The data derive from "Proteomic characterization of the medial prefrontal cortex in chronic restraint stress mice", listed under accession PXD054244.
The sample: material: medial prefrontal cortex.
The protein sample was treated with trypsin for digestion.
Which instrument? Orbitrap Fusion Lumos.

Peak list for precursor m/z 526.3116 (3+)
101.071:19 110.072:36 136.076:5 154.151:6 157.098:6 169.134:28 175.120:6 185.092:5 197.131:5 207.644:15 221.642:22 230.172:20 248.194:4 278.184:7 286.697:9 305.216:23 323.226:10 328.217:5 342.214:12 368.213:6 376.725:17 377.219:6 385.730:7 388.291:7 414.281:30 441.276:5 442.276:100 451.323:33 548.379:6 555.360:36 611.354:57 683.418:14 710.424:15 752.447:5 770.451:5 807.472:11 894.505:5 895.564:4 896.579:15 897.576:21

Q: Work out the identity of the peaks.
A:
imm. Q: 101.071
imm. H: 110.072
int SP-28: 157.098
int PV-28: 169.134
int SP: 185.092
int PV: 197.131
b1^2+: 221.642
b2^2+: 278.184
intact tag: 305.216
b3^2+: 342.214
b4-18^2+: 376.725
b4-17^2+: 377.219
b4^2+: 385.730
a1: 414.281
b1: 442.276
y1: 451.323
b2: 555.360
y2: 611.354
b3: 683.418
y3: 710.424
b4-18: 752.447
b4: 770.451
y4: 807.472
y5: 894.505

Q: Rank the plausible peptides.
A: (tmtpro)-HLQSPVC(cam)K(tmtpro)
How sure: secure
Alternatives: n/a

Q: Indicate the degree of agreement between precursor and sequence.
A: The mass error is +4.9 ppm, as the calculated m/z is 526.3090.

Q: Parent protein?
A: N-terminal EF-hand calcium-binding protein 2 (Necab2, Q91ZP9), residues 351 to 358.

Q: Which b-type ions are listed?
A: b1, b2, b3 and b4.